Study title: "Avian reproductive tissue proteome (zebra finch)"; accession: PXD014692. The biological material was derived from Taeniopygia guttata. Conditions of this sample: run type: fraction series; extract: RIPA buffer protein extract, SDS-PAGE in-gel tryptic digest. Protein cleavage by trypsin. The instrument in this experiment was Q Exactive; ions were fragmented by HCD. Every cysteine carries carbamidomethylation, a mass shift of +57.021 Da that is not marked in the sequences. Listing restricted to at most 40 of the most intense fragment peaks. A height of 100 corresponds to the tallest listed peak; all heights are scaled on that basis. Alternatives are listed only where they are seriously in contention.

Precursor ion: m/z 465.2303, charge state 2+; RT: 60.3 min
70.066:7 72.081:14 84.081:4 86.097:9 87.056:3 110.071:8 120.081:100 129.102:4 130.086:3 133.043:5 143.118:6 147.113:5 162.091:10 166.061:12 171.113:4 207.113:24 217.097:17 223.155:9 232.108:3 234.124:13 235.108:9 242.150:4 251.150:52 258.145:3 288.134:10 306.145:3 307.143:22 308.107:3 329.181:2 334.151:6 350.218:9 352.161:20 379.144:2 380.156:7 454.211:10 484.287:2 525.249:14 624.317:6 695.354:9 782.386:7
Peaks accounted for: 147.113 -> y(1) | 307.143 -> y(2) | 454.211 -> y(3) | 525.249 -> y(4) | 624.317 -> y(5) | 695.354 -> y(6) | 782.386 -> y(7) | 235.108 -> b(2) | 306.145 -> b(3) | 129.102 -> y(1)-H2O | 130.086 -> y(1)-NH3 | 217.097 -> b(2)-H2O | 288.134 -> b(3)-H2O | 207.113 -> a(2) | 143.118 -> internal-AV-CO | 171.113 -> internal-AV | 242.150 -> internal-AVA | 258.145 -> internal-SAV | 308.107 -> internal-FC | 329.181 -> internal-SAVA | 379.144 -> internal-AFC | 72.081 -> immonium V | 84.081 -> immonium K-NH3 | 120.081 -> immonium F | 133.043 -> immonium C(cam)
Top candidate: FSAVAFCK
Probability correct: 99%
Mods: only the fixed ones | Molecular formula: C43H64N10O11S | Monoisotopic mass: 928.4477 Da | Mass error: -1.7 ppm | Matched intensity: 63% | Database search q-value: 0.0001 | Measured neutral mass: 928.446 Da | Order not shown by the fragments: none